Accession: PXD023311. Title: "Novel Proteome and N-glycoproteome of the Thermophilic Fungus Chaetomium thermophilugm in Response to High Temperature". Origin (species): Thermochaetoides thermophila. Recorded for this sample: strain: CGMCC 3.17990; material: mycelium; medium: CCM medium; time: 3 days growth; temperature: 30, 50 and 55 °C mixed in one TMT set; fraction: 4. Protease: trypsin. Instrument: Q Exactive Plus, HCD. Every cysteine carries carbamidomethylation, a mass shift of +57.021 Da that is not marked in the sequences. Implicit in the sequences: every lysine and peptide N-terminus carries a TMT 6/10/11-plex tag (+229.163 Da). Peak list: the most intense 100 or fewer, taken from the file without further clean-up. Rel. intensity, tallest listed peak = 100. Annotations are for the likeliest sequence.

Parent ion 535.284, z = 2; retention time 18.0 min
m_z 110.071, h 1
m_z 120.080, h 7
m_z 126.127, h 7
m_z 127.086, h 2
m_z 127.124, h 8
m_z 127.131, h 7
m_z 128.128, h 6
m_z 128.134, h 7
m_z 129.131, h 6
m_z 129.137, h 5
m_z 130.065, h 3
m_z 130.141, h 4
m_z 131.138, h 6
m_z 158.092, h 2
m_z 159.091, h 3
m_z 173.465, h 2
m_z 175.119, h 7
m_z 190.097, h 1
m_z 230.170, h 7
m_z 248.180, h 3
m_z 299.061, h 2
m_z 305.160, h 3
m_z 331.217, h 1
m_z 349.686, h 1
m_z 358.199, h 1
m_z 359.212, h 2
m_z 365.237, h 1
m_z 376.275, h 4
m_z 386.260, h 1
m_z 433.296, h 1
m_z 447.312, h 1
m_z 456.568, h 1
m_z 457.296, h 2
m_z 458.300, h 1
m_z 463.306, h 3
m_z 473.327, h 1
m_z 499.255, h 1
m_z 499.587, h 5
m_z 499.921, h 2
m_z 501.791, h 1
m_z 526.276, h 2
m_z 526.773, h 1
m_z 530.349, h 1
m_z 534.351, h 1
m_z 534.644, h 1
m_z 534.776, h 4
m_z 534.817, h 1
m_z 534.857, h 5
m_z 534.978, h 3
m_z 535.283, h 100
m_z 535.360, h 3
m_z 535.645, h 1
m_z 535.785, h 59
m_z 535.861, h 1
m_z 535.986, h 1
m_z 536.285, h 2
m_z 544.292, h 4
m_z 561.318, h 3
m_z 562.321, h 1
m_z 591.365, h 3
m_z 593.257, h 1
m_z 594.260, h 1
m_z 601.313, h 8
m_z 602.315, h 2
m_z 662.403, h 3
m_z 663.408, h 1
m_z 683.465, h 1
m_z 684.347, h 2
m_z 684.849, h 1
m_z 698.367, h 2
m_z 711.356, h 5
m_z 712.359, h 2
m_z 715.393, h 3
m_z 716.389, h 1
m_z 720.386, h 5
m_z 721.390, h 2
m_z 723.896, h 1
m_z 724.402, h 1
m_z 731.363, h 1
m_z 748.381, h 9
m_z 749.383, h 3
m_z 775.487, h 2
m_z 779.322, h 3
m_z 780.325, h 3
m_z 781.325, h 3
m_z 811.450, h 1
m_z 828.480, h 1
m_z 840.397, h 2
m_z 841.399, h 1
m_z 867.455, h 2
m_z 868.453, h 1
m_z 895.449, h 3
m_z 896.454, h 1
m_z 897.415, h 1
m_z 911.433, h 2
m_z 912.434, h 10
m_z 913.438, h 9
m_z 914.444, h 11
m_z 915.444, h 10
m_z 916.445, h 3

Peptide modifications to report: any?
No modifications to list.

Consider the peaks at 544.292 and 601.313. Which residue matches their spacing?
Taking the difference yields 57.021, in agreement with glycine (G), residue mass 57.021.

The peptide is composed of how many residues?
Its length is 7 residues.

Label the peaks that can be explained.
120.080	imm. F
126.127	reporter ion
127.124	reporter ion
127.131	reporter ion
128.128	reporter ion
128.134	reporter ion
129.131	reporter ion
129.137	reporter ion
130.141	reporter ion
131.138	reporter ion
158.092	y1-17
175.119	y1
230.170	whole tag
305.160	y2-17
331.217	a1
359.212	b1
526.276	y4
535.283	prec^2
535.785	prec^2 13C
536.285	prec^2 13C2
544.292	b3
601.313	b4
602.315	b4 13C
711.356	y6
712.359	y6 13C
720.386	a5
721.390	a5 13C
748.381	b5
749.383	b5 13C
867.455	a6
868.453	a6 13C
895.449	b6
896.454	b6 13C

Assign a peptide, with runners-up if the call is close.
#1 EGQGFFR: 99%